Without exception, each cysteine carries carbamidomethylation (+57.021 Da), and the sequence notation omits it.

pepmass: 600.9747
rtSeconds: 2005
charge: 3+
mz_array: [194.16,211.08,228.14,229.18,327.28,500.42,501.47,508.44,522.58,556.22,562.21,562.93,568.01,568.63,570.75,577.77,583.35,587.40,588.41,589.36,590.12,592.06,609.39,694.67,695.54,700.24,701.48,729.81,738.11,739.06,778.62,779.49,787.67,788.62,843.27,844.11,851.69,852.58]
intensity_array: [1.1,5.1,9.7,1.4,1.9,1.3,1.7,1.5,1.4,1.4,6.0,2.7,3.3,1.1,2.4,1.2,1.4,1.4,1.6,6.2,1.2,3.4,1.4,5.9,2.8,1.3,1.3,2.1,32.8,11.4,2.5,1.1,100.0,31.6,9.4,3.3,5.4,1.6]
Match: VQVSGLSDETTWHTLK
Probability correct: 0.90
Calculated mass: 1799.9054 Da
Error: -1.7 ppm
Explained intensity: 64%
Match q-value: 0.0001
Source protein: RNA-binding protein, putative (Tb10.406.0050, Q389P7)
Protein positions: 194-209
Order not fixed by the main ion series: G5-K16
Ion assignments: b2-NH3 (211.08) | b2 (228.14) | y15³⁺ (568.01) | y12²⁺ (694.67) | y13²⁺ (738.11) | y14-H2O²⁺ (778.62) | y14²⁺ (787.67) | y15-NH3²⁺ (843.27) | y15²⁺ (851.69)

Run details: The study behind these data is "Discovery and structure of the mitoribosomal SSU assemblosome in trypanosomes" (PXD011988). Sample origin: Trypanosoma brucei brucei TREU927. Sample details: strain: TREU927; material: affinity-purified mitoribosomal small subunit assembly intermediate. Proteins were proteolysed with trypsin. The mass spectrometer was LTQ Orbitrap Elite. Fragments were measured at unit resolution, so match them within 0.5 m/z.